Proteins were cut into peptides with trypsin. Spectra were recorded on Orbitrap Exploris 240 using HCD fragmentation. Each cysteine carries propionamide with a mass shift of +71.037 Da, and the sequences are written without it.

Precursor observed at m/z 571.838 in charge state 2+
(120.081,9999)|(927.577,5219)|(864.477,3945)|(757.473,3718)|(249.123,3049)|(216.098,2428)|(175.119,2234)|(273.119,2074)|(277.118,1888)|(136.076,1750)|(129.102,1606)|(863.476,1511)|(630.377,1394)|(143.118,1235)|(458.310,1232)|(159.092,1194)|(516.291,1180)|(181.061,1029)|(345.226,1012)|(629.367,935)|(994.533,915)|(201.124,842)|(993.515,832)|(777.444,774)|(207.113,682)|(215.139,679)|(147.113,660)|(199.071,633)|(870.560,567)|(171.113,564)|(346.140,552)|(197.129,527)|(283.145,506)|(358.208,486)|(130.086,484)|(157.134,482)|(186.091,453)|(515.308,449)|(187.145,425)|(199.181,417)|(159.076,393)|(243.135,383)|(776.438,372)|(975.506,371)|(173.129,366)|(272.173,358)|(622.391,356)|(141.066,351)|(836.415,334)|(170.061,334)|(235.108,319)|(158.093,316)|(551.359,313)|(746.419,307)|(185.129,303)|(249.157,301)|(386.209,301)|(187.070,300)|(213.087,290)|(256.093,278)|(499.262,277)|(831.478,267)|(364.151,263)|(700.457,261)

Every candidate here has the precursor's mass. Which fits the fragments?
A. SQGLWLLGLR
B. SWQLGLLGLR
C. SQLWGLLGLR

A - SQGLWLLGLR.

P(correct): 99%
Assignments: 175.119 is y1 | 345.226 is y3 | 458.310 is y4 | 757.473 is y6 | 870.560 is y7 | 927.577 is y8 | 216.098 is b2 | 273.119 is b3 | 386.209 is b4 | 158.093 is y1-NH3 | 199.071 is b2-NH3 | 256.093 is b3-NH3 | 358.208 is a4 | 159.092 is W immonium